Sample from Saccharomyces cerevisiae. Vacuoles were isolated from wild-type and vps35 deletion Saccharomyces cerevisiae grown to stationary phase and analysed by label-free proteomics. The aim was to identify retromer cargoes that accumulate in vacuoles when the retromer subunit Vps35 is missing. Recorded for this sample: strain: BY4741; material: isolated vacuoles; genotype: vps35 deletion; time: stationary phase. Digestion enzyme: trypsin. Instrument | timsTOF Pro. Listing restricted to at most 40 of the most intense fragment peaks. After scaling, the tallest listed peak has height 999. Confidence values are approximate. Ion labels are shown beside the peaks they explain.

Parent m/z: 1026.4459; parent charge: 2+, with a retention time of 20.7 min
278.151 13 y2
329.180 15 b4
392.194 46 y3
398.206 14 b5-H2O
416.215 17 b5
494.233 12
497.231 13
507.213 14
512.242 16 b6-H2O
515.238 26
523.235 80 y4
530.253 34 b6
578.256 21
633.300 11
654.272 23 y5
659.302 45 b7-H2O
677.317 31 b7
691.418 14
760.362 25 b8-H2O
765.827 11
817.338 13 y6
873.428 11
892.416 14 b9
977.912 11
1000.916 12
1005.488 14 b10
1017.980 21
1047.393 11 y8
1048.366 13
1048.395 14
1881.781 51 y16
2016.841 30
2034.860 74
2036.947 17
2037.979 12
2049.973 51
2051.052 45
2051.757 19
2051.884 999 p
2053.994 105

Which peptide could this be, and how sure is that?
VAGTSNFTNLDDYMMNMK
ID confidence: 0.99
Other possibilities: nothing close

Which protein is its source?
Putative sulfate transporter YPR003C (YPR003C, P53394), residues 552 to 569.

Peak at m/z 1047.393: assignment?
What appears at m/z 1047.393 is y8, namely the last 8 residues (DDYMMNMK), charge 1+.

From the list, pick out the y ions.
y2, y3, y4, y5, y6, y8 and y16.